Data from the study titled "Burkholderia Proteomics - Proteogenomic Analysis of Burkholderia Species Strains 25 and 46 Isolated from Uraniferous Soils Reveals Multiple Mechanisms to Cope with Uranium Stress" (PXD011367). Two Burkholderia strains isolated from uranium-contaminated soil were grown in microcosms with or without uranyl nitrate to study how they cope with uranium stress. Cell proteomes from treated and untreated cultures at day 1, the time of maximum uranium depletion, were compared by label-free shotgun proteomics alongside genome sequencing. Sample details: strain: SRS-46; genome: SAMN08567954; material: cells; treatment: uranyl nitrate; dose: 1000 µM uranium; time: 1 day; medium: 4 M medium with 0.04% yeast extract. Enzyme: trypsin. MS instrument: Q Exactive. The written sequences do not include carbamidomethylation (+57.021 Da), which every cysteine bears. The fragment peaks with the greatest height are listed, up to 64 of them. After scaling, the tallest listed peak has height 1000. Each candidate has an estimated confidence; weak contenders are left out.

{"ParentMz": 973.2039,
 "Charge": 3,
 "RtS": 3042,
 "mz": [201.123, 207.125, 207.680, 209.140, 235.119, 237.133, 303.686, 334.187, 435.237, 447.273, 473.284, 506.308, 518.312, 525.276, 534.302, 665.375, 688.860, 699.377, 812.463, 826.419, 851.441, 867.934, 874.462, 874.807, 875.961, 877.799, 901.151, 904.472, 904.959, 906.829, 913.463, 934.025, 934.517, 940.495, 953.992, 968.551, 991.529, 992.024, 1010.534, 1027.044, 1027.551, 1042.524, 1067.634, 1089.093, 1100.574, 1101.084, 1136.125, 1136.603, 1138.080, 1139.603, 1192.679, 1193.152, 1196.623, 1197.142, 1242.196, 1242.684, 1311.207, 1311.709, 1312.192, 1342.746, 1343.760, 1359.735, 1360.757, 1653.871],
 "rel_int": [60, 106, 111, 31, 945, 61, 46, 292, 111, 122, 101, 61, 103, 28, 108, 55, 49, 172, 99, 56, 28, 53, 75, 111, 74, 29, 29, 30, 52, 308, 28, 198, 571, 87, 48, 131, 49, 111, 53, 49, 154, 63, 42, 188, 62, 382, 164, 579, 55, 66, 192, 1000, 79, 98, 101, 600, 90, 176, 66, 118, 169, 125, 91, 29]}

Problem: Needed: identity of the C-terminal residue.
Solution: The residue is arginine (R).

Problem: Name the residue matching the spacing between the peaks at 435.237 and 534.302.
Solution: Taking the difference yields 99.065, in agreement with valine (V), residue mass 99.068.

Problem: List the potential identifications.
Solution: SIPHVIAFADGRPVDQFVGVLPEGQLR (90%)

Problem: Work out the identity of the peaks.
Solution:
b2: 201.12
b4: 435.24
y4: 473.28
a5: 506.31
b5: 534.30
y6: 699.38
y7: 812.46
y9: 968.55
y18²⁺: 991.53
y18²⁺ M+1: 992.02
y19²⁺: 1027.04
y20²⁺: 1100.57
y12: 1342.75
y12 M+1: 1343.76